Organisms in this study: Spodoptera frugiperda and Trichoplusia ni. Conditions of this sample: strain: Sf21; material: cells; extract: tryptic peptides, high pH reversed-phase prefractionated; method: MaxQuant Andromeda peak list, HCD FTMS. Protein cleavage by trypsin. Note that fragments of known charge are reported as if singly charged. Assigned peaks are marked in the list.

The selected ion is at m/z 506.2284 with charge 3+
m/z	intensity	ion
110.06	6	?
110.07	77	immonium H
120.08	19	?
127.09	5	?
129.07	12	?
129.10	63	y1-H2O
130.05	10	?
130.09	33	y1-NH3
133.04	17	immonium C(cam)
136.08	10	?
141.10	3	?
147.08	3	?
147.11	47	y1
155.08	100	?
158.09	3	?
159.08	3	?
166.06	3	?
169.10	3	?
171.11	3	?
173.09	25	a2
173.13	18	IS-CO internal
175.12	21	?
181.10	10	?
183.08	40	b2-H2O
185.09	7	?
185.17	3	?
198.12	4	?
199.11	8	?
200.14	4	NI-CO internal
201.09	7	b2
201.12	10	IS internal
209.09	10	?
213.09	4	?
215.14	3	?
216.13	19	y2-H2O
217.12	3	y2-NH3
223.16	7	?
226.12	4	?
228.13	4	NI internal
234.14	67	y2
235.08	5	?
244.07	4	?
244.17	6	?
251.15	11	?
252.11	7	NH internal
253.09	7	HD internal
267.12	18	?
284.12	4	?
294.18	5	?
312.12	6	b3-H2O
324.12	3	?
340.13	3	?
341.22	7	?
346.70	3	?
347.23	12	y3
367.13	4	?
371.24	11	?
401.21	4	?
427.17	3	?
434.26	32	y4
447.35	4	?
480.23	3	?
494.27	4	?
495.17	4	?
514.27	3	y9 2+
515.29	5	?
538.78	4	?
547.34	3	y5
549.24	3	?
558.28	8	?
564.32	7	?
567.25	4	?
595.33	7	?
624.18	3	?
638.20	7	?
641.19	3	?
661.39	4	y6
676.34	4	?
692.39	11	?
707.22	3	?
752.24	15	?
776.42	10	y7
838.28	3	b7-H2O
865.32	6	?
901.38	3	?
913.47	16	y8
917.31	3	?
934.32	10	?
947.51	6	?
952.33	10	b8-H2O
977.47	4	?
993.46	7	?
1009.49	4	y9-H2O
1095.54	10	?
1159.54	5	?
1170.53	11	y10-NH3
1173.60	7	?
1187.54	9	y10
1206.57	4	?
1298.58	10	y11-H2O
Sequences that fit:
#1 EAEC[+57.0215]NHDNISLSK [firm]
Precursor error: +0.7 ppm
Matched intensity: 53%
Bond coverage: 11 of 12
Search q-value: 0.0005
Protein match: Golgin subfamily A member 2-like (LOC118273377, A0A2H1W370)
Species: Spodoptera frugiperda
Measured neutral mass: 1515.663 Da